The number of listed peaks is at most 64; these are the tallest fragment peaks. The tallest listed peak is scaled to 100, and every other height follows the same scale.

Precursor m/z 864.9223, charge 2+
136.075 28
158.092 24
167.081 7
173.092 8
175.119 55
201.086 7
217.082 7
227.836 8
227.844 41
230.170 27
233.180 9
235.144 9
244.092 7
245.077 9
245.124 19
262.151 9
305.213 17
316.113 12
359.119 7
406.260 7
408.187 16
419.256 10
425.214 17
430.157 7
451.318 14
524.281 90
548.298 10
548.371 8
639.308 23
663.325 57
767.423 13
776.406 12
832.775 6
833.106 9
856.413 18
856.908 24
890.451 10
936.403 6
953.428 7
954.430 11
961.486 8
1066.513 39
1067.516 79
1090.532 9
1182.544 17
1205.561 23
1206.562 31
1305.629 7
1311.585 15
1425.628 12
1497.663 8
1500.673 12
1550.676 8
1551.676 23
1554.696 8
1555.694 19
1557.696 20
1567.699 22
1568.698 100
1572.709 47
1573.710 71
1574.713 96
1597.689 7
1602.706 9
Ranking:
  (tmtpro)-NEDLNAEDVYSR (secure)
Mods: a TMTpro tag on the N-terminus | Molecular formula: C66[13C]7H114N18[15N]2O28 | Theoretical neutral mass: 1727.8287 Da | Explained intensity: 42% | Backbone bonds with an ion: 11 of 11 | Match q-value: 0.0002 | Order not fixed by the main ion series: none
Interpreted peaks: 136.075: Imm-Y, 158.092: y1-NH3, 175.119: y1, 245.124: y2-NH3, 262.151: y2, 305.213: tag ion, 316.113: int. AED, 408.187: y3-NH3, 419.256: b1, 425.214: y3, 430.157: int. NAED, 524.281: y4, 548.298: b2, 639.308: y5, 663.325: b3, 776.406: b4, 856.413: precursor-NH3^2, 856.908: precursor-NH3^2+i, 890.451: b5, 936.403: y8-NH3, 953.428: y8, 961.486: b6, 1066.513: y9, 1090.532: b7, 1205.561: b8, 1206.562: b8+i

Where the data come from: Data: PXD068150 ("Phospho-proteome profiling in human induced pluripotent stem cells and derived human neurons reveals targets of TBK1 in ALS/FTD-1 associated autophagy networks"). Sampled organism(s): Homo sapiens. Experimental condition: method: TMTpro 18-plex, Orbitrap HCD MS2. The digest was prepared with trypsin. These are HCD spectra.